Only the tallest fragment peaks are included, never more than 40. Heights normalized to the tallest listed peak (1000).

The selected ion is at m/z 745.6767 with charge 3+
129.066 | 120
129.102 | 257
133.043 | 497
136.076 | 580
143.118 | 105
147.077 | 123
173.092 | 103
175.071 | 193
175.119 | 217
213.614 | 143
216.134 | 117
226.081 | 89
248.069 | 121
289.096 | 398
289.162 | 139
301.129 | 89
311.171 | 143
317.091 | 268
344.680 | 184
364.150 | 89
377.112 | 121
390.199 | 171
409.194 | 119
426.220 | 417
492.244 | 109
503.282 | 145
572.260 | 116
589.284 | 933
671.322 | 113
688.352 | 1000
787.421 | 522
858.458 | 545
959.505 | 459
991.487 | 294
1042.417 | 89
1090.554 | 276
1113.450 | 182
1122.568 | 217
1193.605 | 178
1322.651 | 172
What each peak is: 133.04 imm C(cam), 136.08 imm Y, 147.08 a2, 173.09 internal-TA, 175.07 b2, 175.12 y1, 213.61 y3 2+, 216.13 internal-SK, 248.07 internal-SC(+57.02), 289.16 y2, 301.13 internal-YH, 317.09 b3-H2O, 344.68 y5 2+, 364.15 internal-SEF, 377.11 internal-C(+57.02)SE, 409.19 y3-NH3, 426.22 y3, 492.24 internal-EFSK, 572.26 y4-NH3, 589.28 y4, 671.32 y5-NH3, 688.35 y5, 787.42 y6, 858.46 y7, 959.51 y8, 1042.42 b9, 1113.45 b10, 1122.57 y9, 1193.61 y10, 1322.65 y11
Top candidate: SSC(+57.02)SEFSKEAYTAVVYHNR (prob. 0.99)
PTMs: carbamidomethylation on C3; Error: +0.9 ppm; Matched intensity: 80%; Source protein: Dedicator of cytokinesis protein 7 (DOCK7, Q96N67); Taxon: Homo sapiens; Observed mass: 2234.008 Da
Likely interfering peptide: AGC(+57.02)IVC(+57.02)NTLINEK, 2+, precursor 746.37. Ions: 129.07 b2, 289.10 b3, 390.20 y3, 503.28 y4, 991.49 y8, 1090.55 y9

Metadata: The biological material was derived from Homo sapiens. Recorded for this sample: clinical group: histologically normal; time: fetal; material: ovary; extract: basic reversed-phase peptide fractionation; method: basic reversed-phase fractionation, LTQ Orbitrap Elite; fraction: 07. Cleaved with trypsin. The spectra were recorded with HCD fragmentation.